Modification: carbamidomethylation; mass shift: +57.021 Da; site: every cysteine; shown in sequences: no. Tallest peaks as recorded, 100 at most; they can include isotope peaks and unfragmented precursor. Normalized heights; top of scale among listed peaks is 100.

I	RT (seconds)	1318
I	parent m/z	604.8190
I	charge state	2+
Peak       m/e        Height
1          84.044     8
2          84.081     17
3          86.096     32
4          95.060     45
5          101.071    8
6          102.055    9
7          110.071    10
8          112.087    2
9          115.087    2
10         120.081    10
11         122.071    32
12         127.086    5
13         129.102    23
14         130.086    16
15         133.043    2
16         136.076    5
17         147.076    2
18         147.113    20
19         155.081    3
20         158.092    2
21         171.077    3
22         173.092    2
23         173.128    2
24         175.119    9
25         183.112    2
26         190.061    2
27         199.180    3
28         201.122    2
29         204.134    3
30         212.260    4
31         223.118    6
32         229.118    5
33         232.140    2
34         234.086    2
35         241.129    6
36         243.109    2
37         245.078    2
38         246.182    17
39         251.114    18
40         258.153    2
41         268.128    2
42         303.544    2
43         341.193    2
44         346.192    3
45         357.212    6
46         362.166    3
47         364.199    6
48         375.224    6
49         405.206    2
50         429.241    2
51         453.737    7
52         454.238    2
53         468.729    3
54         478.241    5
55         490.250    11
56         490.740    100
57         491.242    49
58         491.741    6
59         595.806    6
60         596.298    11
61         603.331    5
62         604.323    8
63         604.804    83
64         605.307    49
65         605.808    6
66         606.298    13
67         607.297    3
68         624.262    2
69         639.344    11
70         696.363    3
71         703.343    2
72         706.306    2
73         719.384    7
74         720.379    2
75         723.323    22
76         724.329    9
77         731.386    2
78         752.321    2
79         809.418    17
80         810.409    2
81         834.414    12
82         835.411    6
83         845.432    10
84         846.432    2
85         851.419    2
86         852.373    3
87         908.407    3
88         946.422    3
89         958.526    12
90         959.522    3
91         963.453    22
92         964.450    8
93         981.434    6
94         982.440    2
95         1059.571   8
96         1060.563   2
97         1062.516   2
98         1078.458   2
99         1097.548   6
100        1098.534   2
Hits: unassigned
Measured neutral mass: 1207.623 Da

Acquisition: Sampled organism(s): Homo sapiens. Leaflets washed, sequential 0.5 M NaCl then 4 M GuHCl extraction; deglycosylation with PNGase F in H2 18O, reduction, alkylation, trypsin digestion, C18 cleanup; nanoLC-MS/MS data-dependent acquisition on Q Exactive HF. Experimental condition: material: aortic valve leaflet; extract: 4 M guanidine hydrochloride extract (core matrisome), deglycosylated. Digestion was done with trypsin. Spectra were acquired by HCD fragmentation; the instrument was Q Exactive HF.